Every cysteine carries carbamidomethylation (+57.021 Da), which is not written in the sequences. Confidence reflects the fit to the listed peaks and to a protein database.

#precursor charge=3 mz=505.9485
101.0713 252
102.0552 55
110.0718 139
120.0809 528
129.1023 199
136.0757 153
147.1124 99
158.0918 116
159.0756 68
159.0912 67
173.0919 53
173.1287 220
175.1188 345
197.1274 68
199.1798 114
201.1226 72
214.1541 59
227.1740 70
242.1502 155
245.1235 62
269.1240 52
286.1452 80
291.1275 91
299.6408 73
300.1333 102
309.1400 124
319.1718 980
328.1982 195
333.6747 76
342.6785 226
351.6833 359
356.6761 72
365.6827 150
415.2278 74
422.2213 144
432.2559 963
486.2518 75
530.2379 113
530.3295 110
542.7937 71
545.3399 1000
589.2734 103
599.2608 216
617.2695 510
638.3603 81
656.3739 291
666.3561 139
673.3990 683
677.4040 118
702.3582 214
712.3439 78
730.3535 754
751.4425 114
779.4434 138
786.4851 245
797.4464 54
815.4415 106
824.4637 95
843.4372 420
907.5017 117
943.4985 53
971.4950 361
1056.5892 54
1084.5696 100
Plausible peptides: {"ERPM(ox)SLLQLLGSR": "99%"}
Modified residues: oxidation on M4
Mass error: -0.1 ppm
Intensity explained: 77%
Cleavages seen: 8 of 12
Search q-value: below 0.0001
Protein's organism: Mus musculus
Precursor neutral mass: 1514.824 Da
Order not fixed by the main ion series: E1-M4, G11-S12
Marked peaks: 101.0713 is Imm-Q; 102.0552 is a1; 158.0918 is y1-NH3; 173.1287 is int(SL-CO); 175.1188 is y1; 199.1798 is int(LL-CO); 201.1226 is int(SL); 214.1541 is int(LQ-CO); 227.1740 is int(LL); 242.1502 is int(LQ); 245.1235 is y2-NH3; 269.1240 is b2-NH3; 300.1333 is b5-H2O++; 309.1400 is b5++; 319.1718 is y3; 328.1982 is y6-H2O++; 356.6761 is b6-H2O++; 365.6827 is b6++; 415.2278 is y4-NH3; 422.2213 is b7++; 432.2559 is y4; 486.2518 is b8++; 530.2379 is b4; 542.7937 is b9++; 545.3399 is y5; 589.2734 is a5; 599.2608 is b5-H2O; 617.2695 is b5; 656.3739 is y6-NH3; 666.3561 is b6-CH4SO; 673.3990 is y6; 702.3582 is a6; 712.3439 is b6-H2O; 730.3535 is b6; 779.4434 is b7-CH4SO; 786.4851 is y7; 815.4415 is a7; 843.4372 is b7; 907.5017 is b8-CH4SO; 943.4985 is a8; 971.4950 is b8

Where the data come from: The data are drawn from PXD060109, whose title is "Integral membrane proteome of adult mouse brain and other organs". Source species: Mus musculus. The sample: genotype: wild type; material: bladder; extract: integral membrane fraction (carbonate-extracted); time: adult. Proteins were subjected to digestion with trypsin.